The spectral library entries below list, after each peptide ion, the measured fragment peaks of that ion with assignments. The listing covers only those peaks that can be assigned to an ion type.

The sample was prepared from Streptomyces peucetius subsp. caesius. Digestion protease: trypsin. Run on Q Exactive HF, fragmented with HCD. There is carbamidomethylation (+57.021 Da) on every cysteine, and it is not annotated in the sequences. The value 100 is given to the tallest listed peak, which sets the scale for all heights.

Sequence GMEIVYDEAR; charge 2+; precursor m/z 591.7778
• 84.045 14.8 = E-H2O immonium
• 86.097 50.4 = L/I immonium
• 102.055 19.4 = E immonium
• 104.053 8.2 = M immonium
• 112.087 4.9 = R-NH3 immonium
• 136.076 27.2 = Y immonium
• 158.092 9.6 = y(1)-NH3
• 161.075 74.8 = a(2)
• 175.119 46.2 = y(1)
• 185.165 12.4 = internal IV-CO
• 189.069 81.6 = b(2)
• 213.159 5.1 = internal IV
• 215.139 20.9 = internal EI-CO
• 243.133 9.6 = internal EI
• 245.077 4.2 = internal DE
• 246.156 41.0 = y(2)
• 261.091 5.5 = internal ME
• 318.112 59.9 = b(3)
• 375.200 43.9 = y(3)
• 403.202 7.1 = a(4)
• 431.195 5.2 = b(4)
• 473.200 4.7 = y(4)-NH3
• 490.226 21.6 = y(4)
• 653.290 78.9 = y(5)
• 752.357 100.0 = y(6)
• 865.440 51.2 = y(7)
P(correct): 99%

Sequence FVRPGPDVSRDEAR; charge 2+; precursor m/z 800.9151
• 112.088 5.1 = R-NH3 immonium
• 120.081 3.0 = F immonium
• 157.108 6.4 = y(1)-H2O
• 158.093 3.9 = y(1)-NH3
• 175.119 30.4 = y(1)
• 187.107 1.6 = internal VS
• 219.149 4.7 = a(2)
• 246.156 27.3 = y(2)
• 247.143 2.4 = b(2)
• 357.189 7.1 = y(3)-H2O
• 375.200 29.0 = y(3)
• 375.253 3.4 = a(3)
• 403.245 22.8 = b(3)
• 473.201 3.5 = y(4)-NH3
• 490.226 6.9 = y(4)
• 556.305 2.3 = b(10)++
• 590.788 1.5 = y(11)-H2O++
• 591.279 1.5 = y(11)-NH3++
• 599.790 1.5 = y(11)++
• 613.816 2.8 = b(11)++
• 678.340 4.4 = b(12)++
• 713.859 16.9 = b(13)++
• 769.399 34.4 = b(7)
• 791.909 77.8 = parent-H2O++
• 792.404 100.0 = parent-NH3++
• 814.424 4.4 = y(7)-H2O
• 815.403 2.3 = y(7)-NH3
• 832.430 13.1 = y(7)
• 930.431 1.6 = y(8)-NH3
• 955.501 2.3 = b(9)
• 1111.601 1.9 = b(10)
• 1180.571 3.5 = y(11)-H2O
• 1181.559 6.3 = y(11)-NH3
• 1198.587 6.8 = y(11)
• 1209.607 6.0 = b(11)-NH3
• 1226.630 11.0 = b(11)
• 1338.653 2.4 = b(12)-NH3
P(correct): 99%